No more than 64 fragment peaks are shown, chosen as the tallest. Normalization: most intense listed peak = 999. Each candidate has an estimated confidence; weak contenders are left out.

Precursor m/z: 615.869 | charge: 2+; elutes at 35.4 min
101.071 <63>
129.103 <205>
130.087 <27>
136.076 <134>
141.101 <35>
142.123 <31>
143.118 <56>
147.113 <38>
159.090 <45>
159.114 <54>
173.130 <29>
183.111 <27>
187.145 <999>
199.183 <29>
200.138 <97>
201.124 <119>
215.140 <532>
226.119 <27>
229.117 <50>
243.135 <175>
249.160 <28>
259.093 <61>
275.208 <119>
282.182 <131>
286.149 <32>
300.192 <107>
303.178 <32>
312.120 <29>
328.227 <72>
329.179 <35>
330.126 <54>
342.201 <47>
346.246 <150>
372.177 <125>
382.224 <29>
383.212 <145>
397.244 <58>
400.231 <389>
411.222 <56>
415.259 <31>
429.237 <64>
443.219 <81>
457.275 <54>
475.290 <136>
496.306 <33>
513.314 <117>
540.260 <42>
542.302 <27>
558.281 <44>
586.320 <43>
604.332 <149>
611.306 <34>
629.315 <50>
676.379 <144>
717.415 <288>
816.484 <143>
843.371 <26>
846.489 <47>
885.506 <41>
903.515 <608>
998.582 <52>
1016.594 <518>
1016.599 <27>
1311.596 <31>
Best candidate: TLLSVLEEAKK (confidence 99%)
Calculated mass: 1229.7231 Da; Precursor neutral mass: 1229.723 Da
Fragment matches:
m/z 147.113: y1 +K
m/z 275.208: y2 +K
m/z 346.246: y3 +A
m/z 475.290: y4 +E
m/z 604.332: y5 +E
m/z 717.415: y6 +L
m/z 816.484: y7 +V
m/z 903.515: y8 +S
m/z 1016.599: y9 +L
m/z 215.140: b2 +TL
m/z 328.227: b3 +L
m/z 415.259: b4 +S
m/z 129.103: y1-H2O
m/z 130.087: y1-NH3
m/z 457.275: y4-H2O
m/z 586.320: y5-H2O
m/z 400.231: y7-NH3++
m/z 998.582: y9-H2O
m/z 397.244: b4-H2O
m/z 187.145: a2
m/z 173.130: int LS-CO
m/z 183.111: int LS-H2O
m/z 200.138: int AK
m/z 201.124: int LS
m/z 243.135: int LE
m/z 259.093: int EE
m/z 282.182: int LSV-H2O
m/z 300.192: int LSV
m/z 342.201: int VLE
m/z 372.177: int LEE
m/z 429.237: int SVLE

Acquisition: Organism(s): Oryctolagus cuniculus cuniculus. Sample conditions: strain: paternal line R; material: spermatozoa. Peptides were generated by digestion with trypsin. MS used: TripleTOF 5600.